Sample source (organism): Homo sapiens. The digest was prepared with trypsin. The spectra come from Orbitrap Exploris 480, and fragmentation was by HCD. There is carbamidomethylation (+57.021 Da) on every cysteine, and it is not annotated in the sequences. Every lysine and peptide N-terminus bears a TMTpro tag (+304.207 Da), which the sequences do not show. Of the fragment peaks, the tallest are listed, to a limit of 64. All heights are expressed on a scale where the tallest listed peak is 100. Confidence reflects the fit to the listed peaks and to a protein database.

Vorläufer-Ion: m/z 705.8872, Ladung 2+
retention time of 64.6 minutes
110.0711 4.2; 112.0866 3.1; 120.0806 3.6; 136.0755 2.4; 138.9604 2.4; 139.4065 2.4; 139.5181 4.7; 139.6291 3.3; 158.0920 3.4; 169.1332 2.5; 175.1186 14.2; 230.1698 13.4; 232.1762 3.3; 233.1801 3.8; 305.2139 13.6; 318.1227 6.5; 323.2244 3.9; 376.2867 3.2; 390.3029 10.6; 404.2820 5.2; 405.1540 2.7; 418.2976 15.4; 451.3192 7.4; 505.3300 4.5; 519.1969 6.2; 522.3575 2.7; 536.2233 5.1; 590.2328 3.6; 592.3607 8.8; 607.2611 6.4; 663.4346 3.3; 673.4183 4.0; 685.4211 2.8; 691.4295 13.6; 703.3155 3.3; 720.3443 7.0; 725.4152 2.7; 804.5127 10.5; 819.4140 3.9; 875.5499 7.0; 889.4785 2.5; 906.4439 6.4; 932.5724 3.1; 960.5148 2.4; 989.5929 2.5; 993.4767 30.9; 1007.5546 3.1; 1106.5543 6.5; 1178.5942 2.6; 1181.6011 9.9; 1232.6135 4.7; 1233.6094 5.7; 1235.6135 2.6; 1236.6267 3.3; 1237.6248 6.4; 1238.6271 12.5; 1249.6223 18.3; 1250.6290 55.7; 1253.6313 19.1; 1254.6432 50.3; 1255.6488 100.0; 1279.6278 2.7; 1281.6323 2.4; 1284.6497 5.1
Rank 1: ISSVLAGGSCR (0.99)
Modified residues: only the fixed ones
Molecular formula: C52[13C]7H104N16[15N]2O19S
Calculated monoisotopic mass: 1409.7621 Da
Precursor mass error: -1.6 ppm
Share of listed intensity explained: 34%
Bond coverage: 9 of 10
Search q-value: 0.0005
Measured neutral mass: 1409.760 Da
Residues the ladder does not order: S9-C10
Peak identities: immonium R-17 = 112.0866 | y1-17 = 158.0920 | y1 = 175.1186 | cleaved tag = 305.2139 | y2-17 = 318.1227 | a1 = 390.3029 | y3-17 = 405.1540 | b1 = 418.2976 | b2 = 505.3300 | y5-17 = 519.1969 | y5 = 536.2233 | y6-17 = 590.2328 | b3 = 592.3607 | y6 = 607.2611 | a4 = 663.4346 | b4-18 = 673.4183 | b4 = 691.4295 | y7-17 = 703.3155 | y7 = 720.3443 | b5 = 804.5127 | y8 = 819.4140 | b6 = 875.5499 | y9 = 906.4439 | b7 = 932.5724 | b8 = 989.5929 | y10 = 993.4767